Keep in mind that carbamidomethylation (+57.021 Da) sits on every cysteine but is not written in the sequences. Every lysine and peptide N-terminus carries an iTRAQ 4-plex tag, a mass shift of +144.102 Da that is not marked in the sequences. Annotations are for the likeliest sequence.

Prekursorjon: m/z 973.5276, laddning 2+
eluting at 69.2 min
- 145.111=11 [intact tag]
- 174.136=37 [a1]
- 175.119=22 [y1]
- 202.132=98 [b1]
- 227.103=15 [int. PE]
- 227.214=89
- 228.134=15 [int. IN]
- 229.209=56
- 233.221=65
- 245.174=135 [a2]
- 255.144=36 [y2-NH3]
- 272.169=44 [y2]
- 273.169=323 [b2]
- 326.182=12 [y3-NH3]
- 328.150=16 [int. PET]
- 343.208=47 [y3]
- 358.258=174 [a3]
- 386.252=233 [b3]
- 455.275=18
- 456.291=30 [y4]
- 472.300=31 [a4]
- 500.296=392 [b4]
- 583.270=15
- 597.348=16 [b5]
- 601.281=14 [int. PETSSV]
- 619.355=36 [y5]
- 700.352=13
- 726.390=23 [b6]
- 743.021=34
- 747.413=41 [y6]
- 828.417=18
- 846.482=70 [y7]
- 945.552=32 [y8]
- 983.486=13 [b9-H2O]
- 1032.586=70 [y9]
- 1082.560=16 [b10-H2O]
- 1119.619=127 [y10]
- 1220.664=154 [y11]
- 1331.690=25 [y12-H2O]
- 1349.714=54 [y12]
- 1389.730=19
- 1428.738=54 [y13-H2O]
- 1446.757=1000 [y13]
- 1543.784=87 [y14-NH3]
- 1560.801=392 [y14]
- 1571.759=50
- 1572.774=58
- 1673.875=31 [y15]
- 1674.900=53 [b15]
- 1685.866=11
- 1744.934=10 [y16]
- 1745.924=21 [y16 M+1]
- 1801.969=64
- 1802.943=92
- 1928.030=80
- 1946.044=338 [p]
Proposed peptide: GAINPETSSVVQYIAPR
ID confidence: near certain, 99%
Other contenders: nothing close
Modifications: only the fixed ones
Formula: C83[13C]3H140N23[15N]O27
Calculated monoisotopic mass: 1945.0391 Da
Error: +0.8 ppm
Cleavages seen: 16 of 16
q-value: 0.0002
Measured neutral mass: 1945.041 Da

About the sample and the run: The sample analysed here came from Neisseria gonorrhoeae. Experimental condition: material: cells; medium: GC agar; time: 20 h growth; extract: whole-cell lysate, tryptic peptides; itraq channels: reference strain ATCC 49226 (114) and three cephalosporin-resistant clinical isolates (115, 116, 117). Proteolytic enzyme: trypsin. The measurements were made on Q Exactive.